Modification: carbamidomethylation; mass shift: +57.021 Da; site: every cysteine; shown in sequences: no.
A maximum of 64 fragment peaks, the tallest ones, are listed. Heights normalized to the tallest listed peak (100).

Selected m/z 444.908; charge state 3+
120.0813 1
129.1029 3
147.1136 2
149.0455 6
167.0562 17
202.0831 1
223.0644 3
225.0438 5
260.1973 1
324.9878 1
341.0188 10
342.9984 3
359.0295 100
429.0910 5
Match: SNALDKVESEIK, fairly confident, 90%
Molecular formula: C56H97N15O22 | Theoretical neutral mass: 1331.6933 Da | Matched intensity: 4% | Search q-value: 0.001 | Measured neutral mass: 1331.702 Da
Fragment assignments: 129.1029 = y1-H2O, 147.1136 = y1, 202.0831 = b2, 260.1973 = y2

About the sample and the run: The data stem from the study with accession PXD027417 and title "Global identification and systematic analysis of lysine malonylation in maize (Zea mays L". Taxon: Zea mays. Sample conditions: strain: Qingnong-11; material: young leaves; time: four-leaf stage; setting: greenhouse, 25 °C; extract: anti-malonyllysine antibody enrichment of tryptic peptides. Digestion protease: trypsin. Instrument used: Q Exactive Plus. Fragmentation used: HCD.